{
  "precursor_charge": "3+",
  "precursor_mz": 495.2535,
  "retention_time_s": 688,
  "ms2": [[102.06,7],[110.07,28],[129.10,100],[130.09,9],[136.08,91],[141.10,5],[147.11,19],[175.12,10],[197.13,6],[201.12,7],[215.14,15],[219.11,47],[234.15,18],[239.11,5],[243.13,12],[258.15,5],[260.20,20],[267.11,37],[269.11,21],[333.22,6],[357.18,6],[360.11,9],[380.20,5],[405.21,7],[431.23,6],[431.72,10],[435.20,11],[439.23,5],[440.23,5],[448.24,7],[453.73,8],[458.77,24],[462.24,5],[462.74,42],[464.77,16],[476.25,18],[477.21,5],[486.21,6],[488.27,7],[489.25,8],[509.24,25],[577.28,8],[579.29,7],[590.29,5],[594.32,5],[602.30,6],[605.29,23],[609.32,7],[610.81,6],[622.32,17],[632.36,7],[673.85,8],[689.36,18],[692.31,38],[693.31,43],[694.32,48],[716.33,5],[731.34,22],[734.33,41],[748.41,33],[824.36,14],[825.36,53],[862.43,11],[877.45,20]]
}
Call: HELEIKEEATER [0.99]
Molecular formula: C62H102N18O24; Theoretical neutral mass: 1482.7314 Da; Error: +4.9 ppm
What each peak is: 734.33 y6+; 110.07 imm(H); 509.24 b4+; 605.29 y5+; 476.25 y4+; 622.32 b5+; 862.43 y7+; 175.12 y1+; 431.72 y7++; 489.25 parent-H2O+++; 673.85 y11++; 405.21 y3+; 102.06 imm(E); 488.27 y8++; 609.32 y10++; 431.23 b7-H2O++; 239.11 a2+; 380.20 b3+; 440.23 b7++; 716.33 y6-H2O+; 594.32 a5+
Looks chimeric with: YMDEDVSK [z=2] - 147.11 y1+; 234.15 y2+; 333.22 y3+; 448.24 y4+; 577.28 y5+; 692.31 y6+

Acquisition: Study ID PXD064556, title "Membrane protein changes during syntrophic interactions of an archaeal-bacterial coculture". Species listed for the study: Nitratidesulfovibrio vulgaris str. Hildenborough and Methanococcus maripaludis S2. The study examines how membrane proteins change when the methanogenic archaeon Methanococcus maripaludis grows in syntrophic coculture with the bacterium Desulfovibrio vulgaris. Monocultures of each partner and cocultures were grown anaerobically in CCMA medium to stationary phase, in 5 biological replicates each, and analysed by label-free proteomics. Recorded for this sample: treatment: monoculture; material: whole cells; medium: CCMA medium, anaerobic, 37 °C; time: stationary phase. Protease for the digest: trypsin. Fragment spectra were generated by HCD and measured on Orbitrap Exploris 480.